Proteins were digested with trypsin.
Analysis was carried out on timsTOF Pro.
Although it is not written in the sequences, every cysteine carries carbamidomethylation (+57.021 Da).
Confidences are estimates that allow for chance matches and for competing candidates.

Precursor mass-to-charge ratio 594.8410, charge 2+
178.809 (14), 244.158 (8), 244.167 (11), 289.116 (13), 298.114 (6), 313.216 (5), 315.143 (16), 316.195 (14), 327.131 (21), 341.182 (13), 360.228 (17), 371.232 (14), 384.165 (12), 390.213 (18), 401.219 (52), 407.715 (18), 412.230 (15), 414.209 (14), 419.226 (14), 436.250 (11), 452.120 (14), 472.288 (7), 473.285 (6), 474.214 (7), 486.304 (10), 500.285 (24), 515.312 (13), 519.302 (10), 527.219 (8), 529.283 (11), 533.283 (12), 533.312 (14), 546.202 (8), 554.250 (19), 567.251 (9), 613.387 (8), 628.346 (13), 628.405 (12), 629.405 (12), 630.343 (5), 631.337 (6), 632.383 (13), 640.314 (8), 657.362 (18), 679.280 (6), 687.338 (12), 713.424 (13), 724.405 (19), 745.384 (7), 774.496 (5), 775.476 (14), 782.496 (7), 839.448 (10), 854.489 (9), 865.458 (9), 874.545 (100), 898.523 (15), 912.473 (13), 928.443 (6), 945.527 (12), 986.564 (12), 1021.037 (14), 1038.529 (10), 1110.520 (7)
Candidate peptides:
1. WQVFLGTIPK 99%
Chemical formula: C59H89N13O13; Monoisotopic mass: 1187.6703 Da; Precursor mass error: -2.4 ppm; Explained intensity: 25%; Backbone bonds with an ion: 5 of 9; Precursor neutral mass: 1187.667 Da
Labelled peaks: y_2 = 244.167 | y_5 = 515.312 | y_6 = 628.405 | y_7 = 775.476 | y_8 = 874.545 | b_2 = 315.143 | b_3 = 414.209 | b_8 = 945.527 | b_2-17 = 298.114 | int. VFL = 360.228